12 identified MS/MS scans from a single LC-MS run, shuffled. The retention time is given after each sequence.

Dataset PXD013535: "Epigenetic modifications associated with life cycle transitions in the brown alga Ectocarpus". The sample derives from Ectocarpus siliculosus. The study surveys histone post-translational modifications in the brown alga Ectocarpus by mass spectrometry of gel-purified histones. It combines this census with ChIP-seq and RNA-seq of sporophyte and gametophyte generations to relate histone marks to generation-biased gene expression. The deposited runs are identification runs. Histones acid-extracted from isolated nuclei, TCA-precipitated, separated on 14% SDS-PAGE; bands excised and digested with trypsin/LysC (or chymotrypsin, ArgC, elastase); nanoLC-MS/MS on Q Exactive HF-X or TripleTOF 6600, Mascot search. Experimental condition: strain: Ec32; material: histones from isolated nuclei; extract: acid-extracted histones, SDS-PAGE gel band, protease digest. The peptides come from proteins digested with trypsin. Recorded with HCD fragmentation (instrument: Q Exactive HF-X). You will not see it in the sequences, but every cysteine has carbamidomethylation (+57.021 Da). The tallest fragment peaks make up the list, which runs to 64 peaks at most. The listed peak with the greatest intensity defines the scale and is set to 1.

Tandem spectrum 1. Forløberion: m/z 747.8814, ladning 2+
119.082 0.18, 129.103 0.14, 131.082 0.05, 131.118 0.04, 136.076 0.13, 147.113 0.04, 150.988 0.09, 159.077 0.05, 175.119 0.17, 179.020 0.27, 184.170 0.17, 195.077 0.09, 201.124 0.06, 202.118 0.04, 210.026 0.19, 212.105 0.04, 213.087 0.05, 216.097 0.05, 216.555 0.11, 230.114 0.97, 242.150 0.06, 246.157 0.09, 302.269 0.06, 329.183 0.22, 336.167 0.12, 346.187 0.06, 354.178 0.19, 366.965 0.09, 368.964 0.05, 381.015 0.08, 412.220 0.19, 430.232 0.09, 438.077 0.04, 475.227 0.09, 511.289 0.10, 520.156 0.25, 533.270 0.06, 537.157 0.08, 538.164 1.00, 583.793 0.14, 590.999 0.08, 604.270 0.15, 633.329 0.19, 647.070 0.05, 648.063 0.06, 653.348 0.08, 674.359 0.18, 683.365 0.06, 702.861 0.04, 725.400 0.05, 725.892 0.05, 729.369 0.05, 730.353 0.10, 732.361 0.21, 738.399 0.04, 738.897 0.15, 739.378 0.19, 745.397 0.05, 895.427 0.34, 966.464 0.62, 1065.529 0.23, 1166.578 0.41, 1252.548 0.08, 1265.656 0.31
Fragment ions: y1 = 175.119, y3 = 346.187, y4 = 475.227, y5 = 604.270, y6 = 732.361, y7 = 895.427, y8 = 966.464, y9 = 1065.529, y9^2 = 533.270, y10 = 1166.578, y10^2 = 583.793, y11 = 1265.656, y11^2 = 633.329, b2 = 230.114, b3 = 329.183, b4 = 430.232, b2-H2O = 212.105, b2-NH3 = 213.087, b4-H2O = 412.220, b5-H2O = 511.289, b7-H2O = 745.397, a2 = 202.118, prec-NH3^2 = 739.378, internal VT = 201.124, imm Y = 136.076
Call: TQVTVAYKEENGR
ID confidence: 99%
Elution time: 26.9 minutes

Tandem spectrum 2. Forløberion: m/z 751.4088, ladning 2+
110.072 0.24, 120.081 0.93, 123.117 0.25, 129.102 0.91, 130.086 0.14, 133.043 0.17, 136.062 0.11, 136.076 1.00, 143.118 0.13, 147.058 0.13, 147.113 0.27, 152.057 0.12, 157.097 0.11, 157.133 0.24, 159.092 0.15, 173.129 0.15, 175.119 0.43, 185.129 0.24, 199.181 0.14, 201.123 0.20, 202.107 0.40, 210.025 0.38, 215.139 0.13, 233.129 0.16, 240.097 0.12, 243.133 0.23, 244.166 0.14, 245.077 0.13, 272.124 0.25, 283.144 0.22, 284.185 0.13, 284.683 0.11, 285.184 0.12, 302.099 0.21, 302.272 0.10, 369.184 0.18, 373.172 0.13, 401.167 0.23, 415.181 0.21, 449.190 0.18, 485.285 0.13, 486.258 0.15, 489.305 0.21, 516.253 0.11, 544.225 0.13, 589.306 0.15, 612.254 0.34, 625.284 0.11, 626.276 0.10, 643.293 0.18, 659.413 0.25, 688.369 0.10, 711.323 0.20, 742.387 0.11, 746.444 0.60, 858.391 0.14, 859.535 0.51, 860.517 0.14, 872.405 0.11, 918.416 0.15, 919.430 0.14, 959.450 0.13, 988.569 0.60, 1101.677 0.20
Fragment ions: y1 = 147.113, y5 = 489.305, y7 = 659.413, y8 = 746.444, y9 = 859.535, y10 = 988.569, b2 = 157.097, b3 = 272.124, b4 = 401.167, b6 = 643.293, y1-NH3 = 130.086, b6-H2O = 625.284, a2 = 129.102, a4 = 373.172, internal GDE = 302.099, internal GDEL = 415.181
Call: VGDELEISGIGSVVK
ID confidence: 99%
Elution time: 70.6 minutes

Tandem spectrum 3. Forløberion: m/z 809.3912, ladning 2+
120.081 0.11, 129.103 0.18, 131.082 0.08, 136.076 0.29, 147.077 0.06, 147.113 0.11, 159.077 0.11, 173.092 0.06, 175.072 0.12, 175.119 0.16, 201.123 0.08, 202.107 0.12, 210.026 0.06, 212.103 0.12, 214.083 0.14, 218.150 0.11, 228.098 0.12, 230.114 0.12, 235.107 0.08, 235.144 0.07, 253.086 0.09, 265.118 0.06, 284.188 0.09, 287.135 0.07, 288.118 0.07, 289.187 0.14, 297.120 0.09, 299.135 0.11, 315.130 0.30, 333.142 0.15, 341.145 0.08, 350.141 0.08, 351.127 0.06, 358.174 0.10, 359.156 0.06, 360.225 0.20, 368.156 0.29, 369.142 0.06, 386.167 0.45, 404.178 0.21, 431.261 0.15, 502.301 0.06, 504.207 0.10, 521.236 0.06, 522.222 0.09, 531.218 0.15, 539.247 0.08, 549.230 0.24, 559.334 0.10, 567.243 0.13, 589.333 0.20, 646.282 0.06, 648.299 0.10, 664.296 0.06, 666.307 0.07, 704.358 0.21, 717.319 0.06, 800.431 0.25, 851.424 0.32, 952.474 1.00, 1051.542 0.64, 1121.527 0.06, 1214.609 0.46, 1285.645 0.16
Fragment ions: y1 = 147.113, y2 = 218.150, y3 = 289.187, y4 = 360.225, y5 = 431.261, y6 = 502.301, y7 = 589.333, y8 = 704.358, y9 = 851.424, y10 = 952.474, y11 = 1051.542, y12 = 1214.609, y13 = 1285.645, b2 = 175.072, b4 = 333.142, b5 = 404.178, b6 = 567.243, b7 = 666.307, y1-H2O = 129.103, y2-NH3 = 201.123, b3-H2O = 214.083, b4-H2O = 315.130, b5-H2O = 386.167, b6-H2O = 549.230, b7-H2O = 648.299, a2 = 147.077, a6 = 539.247, internal GT-CO = 131.082, internal GT = 159.077, internal TA = 173.092, internal GTA-H2O = 212.103, internal GTA = 230.114, internal AY = 235.107, imm F = 120.081, imm Y = 136.076
Call: SSGTAYVTFDSAAAAAK
ID confidence: 99%
Elution time: 52.6 minutes

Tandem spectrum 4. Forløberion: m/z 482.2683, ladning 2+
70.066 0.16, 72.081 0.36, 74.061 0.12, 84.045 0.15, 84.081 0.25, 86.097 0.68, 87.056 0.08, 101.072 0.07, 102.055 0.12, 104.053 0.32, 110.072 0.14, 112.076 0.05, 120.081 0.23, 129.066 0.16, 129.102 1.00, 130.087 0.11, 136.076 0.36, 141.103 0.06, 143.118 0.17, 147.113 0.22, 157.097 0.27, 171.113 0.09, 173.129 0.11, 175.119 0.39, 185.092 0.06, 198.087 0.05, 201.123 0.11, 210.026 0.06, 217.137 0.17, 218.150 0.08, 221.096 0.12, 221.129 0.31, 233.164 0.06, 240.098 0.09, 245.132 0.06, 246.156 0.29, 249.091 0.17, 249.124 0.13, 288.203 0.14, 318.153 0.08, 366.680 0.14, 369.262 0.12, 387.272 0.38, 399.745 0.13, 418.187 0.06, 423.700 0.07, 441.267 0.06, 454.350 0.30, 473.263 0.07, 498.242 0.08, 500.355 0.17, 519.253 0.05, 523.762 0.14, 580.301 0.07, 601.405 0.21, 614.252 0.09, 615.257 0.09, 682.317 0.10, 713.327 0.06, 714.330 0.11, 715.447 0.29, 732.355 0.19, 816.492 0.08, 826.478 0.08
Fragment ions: y1 = 175.119, y2 = 288.203, y3 = 387.272, y4 = 500.355, y5 = 601.405, y6 = 715.447, y7 = 816.492, b2 = 249.091, y3-H2O = 369.262, y7-H2O^2 = 399.745, b2-CH4SO = 185.092, a2 = 221.096, prec-H2O^2 = 473.263, imm V = 72.081, imm T = 74.061, imm L/I = 86.097, imm N = 87.056, imm M = 104.053
Call: M(ox)TNTIVIR
ID confidence: 99%
Elution time: 34.4 minutes

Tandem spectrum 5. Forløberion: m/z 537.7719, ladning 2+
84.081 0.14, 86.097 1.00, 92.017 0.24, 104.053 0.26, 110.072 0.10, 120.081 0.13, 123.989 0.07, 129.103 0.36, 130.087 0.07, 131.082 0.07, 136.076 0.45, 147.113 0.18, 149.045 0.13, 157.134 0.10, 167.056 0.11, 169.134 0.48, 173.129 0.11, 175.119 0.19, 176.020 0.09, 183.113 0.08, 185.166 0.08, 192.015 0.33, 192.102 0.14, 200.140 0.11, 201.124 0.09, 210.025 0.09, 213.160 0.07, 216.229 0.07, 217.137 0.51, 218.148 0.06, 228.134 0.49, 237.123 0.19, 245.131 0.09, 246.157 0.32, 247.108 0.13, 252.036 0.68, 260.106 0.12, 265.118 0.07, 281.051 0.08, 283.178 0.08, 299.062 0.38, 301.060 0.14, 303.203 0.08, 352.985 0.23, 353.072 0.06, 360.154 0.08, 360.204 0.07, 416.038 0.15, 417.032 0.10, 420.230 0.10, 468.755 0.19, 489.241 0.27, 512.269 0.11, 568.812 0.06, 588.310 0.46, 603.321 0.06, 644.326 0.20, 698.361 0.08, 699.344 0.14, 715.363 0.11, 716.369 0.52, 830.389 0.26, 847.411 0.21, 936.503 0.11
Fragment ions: y1 = 175.119, y2 = 246.157, y4 = 489.241, y5 = 588.310, y6 = 716.369, y7 = 847.411, b3 = 228.134, y6-H2O = 698.361, y6-NH3 = 699.344, y7-NH3 = 830.389, a3 = 200.140, imm L/I = 86.097, imm M = 104.053
Call: GGLMQVENAR
ID confidence: 99%
Elution time: 37.1 minutes

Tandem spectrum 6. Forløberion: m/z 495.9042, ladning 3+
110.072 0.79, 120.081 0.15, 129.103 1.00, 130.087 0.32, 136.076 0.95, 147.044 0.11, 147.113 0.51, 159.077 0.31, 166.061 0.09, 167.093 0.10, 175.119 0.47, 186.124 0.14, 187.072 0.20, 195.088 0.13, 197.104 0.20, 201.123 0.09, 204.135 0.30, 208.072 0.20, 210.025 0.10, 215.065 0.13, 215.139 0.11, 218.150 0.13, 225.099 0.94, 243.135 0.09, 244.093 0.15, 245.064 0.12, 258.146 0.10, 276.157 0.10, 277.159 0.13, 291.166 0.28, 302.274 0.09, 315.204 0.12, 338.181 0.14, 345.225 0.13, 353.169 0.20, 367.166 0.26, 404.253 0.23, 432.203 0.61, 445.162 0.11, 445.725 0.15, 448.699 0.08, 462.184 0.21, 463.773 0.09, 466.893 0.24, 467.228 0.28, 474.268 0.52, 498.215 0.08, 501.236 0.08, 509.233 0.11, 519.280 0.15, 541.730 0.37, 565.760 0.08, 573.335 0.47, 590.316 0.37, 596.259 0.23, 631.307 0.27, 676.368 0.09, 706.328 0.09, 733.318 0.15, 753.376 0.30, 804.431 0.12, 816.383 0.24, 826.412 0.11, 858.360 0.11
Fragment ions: y1 = 147.113, y2 = 204.135, y3 = 291.166, y4 = 404.253, y5 = 519.280, y6 = 590.316, y7 = 753.376, y8^2 = 445.725, y11^2 = 631.307, y12^3 = 466.893, b2 = 225.099, b3 = 338.181, b4 = 467.228, b5 = 596.259, b6 = 733.318, b6^2 = 367.166, b7^2 = 448.699, b9^2 = 541.730, y1-H2O = 129.103, y1-NH3 = 130.087, y2-H2O = 186.124, y9-H2O^2 = 501.236, y10-H2O^2 = 565.760, a2 = 197.104, internal AD-CO = 159.077, internal AD = 187.072, internal LS = 201.123, internal LE-CO = 215.139, internal LE = 243.135, internal LSG = 258.146, internal HLEE = 509.233, imm H = 110.072, imm Y = 136.076
Call: SHLEEHYADLSGK
ID confidence: 99%
Likely co-fragmented peptide: TKGEAGTGNVVEAVR/3 at m/z 496.60, with y1 = 175.119, y3 = 345.225, y4 = 474.268, y5 = 573.335, b9 = 816.383
Elution time: 28.5 minutes

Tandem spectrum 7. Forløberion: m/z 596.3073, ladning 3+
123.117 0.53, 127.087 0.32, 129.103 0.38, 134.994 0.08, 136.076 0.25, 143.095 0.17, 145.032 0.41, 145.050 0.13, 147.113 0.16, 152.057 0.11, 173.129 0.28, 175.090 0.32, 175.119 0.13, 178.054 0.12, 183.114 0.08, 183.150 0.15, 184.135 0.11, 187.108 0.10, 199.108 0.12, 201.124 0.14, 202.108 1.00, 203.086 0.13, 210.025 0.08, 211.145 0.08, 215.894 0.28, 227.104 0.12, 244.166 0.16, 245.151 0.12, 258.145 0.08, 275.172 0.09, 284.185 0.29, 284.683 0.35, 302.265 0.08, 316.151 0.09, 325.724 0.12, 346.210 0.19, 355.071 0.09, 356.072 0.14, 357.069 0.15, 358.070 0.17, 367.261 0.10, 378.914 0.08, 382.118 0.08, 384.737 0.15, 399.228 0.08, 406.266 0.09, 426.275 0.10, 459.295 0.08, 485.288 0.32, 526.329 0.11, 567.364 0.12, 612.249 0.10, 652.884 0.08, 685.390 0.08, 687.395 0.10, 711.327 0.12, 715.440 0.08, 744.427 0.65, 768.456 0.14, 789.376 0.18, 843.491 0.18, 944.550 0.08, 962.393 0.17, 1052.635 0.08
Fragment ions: y1 = 147.113, y2 = 275.172, y3 = 346.210, y4 = 459.295, y7 = 744.427, y8 = 843.491, y9 = 944.550, b2 = 203.086, y1-H2O = 129.103, y2-NH3 = 258.145, a2 = 175.090
Call: AMTSFTGFTVGDILAQK
ID confidence: 99%
Elution time: 86.5 minutes

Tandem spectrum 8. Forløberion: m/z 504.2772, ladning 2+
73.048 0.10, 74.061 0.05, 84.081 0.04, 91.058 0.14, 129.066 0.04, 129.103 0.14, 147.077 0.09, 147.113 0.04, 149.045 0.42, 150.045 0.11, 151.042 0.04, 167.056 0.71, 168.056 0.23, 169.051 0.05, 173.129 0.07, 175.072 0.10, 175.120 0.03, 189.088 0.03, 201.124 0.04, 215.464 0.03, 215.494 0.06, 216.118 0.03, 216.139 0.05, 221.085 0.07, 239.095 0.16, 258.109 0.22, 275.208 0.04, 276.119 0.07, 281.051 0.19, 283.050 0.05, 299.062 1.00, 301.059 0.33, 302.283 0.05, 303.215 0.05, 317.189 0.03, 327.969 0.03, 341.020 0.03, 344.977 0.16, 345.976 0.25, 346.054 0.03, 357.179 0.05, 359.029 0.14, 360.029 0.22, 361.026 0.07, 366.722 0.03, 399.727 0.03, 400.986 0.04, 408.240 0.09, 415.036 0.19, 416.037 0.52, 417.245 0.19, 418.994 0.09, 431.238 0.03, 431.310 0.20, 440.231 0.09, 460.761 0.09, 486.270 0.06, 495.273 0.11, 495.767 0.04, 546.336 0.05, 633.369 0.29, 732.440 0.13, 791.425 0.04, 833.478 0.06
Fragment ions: y1 = 147.113, y2 = 303.215, y3 = 431.310, y4 = 546.336, y5 = 633.369, y5^2 = 317.189, y6 = 732.440, y6^2 = 366.722, y7 = 833.478, y7^2 = 417.245, y8^2 = 460.761, b2 = 175.072, b3 = 276.119, y1-H2O = 129.103, y7-H2O^2 = 408.240, b3-H2O = 258.109, b4-H2O = 357.179, a2 = 147.077, prec-H2O^2 = 495.273, prec-NH3^2 = 495.767, imm T = 74.061, imm K-NH3 = 84.081
Call: SSTVSDKRK
ID confidence: 99%
Elution time: 15.4 minutes

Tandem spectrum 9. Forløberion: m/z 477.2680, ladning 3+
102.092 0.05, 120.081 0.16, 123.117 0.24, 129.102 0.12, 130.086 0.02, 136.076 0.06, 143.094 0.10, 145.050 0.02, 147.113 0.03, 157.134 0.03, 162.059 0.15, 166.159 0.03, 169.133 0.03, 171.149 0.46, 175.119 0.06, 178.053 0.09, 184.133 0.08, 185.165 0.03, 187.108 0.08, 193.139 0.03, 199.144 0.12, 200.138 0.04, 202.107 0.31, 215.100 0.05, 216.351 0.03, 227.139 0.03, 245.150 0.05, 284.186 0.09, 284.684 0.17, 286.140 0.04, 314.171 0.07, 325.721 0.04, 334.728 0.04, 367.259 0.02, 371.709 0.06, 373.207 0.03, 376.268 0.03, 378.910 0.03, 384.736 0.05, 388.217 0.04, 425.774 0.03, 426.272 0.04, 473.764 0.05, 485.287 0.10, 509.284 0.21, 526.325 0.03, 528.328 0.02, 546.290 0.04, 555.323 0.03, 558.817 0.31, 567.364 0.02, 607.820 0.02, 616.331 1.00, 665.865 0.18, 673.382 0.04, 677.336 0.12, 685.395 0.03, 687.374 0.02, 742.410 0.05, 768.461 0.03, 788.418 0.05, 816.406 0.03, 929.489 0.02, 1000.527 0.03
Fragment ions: y1 = 175.119, y7 = 677.336, y9^2 = 473.764, y10^2 = 509.284, y11^2 = 558.817, y12^2 = 616.331, y13^2 = 665.865, b2 = 199.144, b3 = 314.171, y8-NH3 = 816.406, y9-NH3 = 929.489, y10-NH3 = 1000.527, y12-NH3^2 = 607.820, a2 = 171.149, internal VD-CO = 187.108, internal VD = 215.100, internal DVA = 286.140, imm F = 120.081
Call: VVDVALRPFSGGGR
ID confidence: 99%
Elution time: 50.5 minutes

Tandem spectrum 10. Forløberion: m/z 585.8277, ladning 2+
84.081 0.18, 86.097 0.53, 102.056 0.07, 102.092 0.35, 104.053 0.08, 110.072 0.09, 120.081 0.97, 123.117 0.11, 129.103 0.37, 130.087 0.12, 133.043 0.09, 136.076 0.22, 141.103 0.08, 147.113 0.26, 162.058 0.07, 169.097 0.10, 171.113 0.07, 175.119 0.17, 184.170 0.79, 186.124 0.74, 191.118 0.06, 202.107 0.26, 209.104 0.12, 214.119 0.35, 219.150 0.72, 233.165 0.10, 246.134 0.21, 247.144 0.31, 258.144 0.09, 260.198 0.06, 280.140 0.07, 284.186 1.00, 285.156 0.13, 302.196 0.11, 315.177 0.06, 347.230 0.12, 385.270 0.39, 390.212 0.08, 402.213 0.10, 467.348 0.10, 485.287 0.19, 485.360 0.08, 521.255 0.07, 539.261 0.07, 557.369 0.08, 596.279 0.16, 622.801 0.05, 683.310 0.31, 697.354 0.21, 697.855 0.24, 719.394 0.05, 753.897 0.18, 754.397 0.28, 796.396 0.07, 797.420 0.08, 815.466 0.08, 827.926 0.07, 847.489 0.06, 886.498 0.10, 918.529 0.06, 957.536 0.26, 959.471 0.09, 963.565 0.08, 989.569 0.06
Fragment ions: y1 = 147.113, y2 = 260.198, y3 = 347.230, y5 = 557.369, y8 = 815.466, y9 = 886.498, y10 = 957.536, b2 = 214.119, b3 = 285.156, y1-H2O = 129.103, y1-NH3 = 130.087, b7-H2O = 596.279, a2 = 186.124, imm K-NH3 = 84.081, imm L/I = 86.097
Call: NVAAGSNPISIK
ID confidence: 99%
Likely co-fragmented peptide: VFLGSMEAAKDKESLK/3 at m/z 584.98, with b2 = 247.144, y6 = 719.394, y7 = 847.489, y8 = 918.529, y9 = 989.569
Elution time: 41.1 minutes

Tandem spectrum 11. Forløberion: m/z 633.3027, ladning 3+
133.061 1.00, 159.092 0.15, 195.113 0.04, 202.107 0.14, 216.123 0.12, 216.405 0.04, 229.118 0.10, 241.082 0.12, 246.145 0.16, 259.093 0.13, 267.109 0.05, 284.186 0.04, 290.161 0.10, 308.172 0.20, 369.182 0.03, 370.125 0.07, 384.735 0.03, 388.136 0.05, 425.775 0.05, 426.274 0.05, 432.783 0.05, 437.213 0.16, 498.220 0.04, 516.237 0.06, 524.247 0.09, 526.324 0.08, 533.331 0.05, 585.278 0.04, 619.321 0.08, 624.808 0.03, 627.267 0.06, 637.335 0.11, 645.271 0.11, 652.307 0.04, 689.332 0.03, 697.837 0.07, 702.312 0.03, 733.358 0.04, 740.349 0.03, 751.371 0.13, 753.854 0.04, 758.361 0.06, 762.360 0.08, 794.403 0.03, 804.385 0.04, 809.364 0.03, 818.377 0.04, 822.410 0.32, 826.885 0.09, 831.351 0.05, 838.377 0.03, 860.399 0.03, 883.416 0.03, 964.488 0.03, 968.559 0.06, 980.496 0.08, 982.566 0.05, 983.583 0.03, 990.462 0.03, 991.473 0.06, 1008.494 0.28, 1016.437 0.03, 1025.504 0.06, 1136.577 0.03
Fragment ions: y1 = 133.061, y2 = 246.145, b3 = 308.172, b4 = 437.213, b5 = 524.247, b6 = 637.335, b7 = 751.371, b8 = 822.410, b9 = 1008.494, b10 = 1136.577, b12^2 = 697.837, b13^2 = 762.360, b14^2 = 826.885, b15^2 = 883.416, y2-NH3 = 229.118, b3-H2O = 290.161, b6-H2O = 619.321, b7-H2O = 733.358, b9-NH3 = 991.473, b11-NH3^2 = 624.808, b12-NH3^2 = 689.332, b13-NH3^2 = 753.854, b14-NH3^2 = 818.377, a9 = 980.496, internal EE-H2O = 241.082, internal EE = 259.093, internal HE = 267.109, internal EEE-H2O = 370.125, internal EEE = 388.136, imm W = 159.092
Call: GLHESLNAWKEEEELN
ID confidence: 99%
Elution time: 53.7 minutes

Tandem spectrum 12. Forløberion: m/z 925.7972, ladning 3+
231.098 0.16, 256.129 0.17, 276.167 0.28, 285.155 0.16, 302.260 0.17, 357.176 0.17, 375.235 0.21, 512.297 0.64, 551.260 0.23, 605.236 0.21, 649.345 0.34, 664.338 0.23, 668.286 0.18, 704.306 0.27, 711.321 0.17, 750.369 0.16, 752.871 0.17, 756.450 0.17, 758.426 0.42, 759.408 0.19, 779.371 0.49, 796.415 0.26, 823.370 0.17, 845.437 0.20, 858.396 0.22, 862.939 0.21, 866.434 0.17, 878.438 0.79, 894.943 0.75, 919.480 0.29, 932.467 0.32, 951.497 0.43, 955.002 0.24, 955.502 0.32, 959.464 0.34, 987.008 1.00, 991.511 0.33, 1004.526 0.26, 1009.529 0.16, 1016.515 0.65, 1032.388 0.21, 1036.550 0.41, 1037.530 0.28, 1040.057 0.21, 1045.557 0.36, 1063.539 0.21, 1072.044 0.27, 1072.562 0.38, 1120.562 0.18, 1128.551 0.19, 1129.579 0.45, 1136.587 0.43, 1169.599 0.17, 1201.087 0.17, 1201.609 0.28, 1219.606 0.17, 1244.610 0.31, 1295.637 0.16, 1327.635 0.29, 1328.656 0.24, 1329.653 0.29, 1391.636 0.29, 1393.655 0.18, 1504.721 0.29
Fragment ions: y2 = 276.167, y3 = 375.235, y4 = 512.297, y5 = 649.345, y6 = 796.415, y8 = 1016.515, y9 = 1129.579, y10 = 1244.610, y11 = 1391.636, y12 = 1504.721, y12^2 = 752.871, y14^2 = 866.434, y15^2 = 894.943, y16^2 = 951.497, y17^2 = 987.008, y18^2 = 1036.550, y19^2 = 1072.044, y20^2 = 1136.587, b7 = 704.306, b22^2 = 1201.087, y17-CH4SO^2 = 955.002, y19-CH4SO^2 = 1040.057, y19-NH3^2 = 1063.539, y24-H2O^2 = 1329.653, b3-H2O = 256.129, b4-H2O = 357.176, internal TE = 231.098, internal LGN = 285.155, y17-CH4SO^2+i = 955.502
Call: VSSTEEAVALGNLLM(ox)DLGYFHHVTR
ID confidence: 99%
Elution time: 90.7 minutes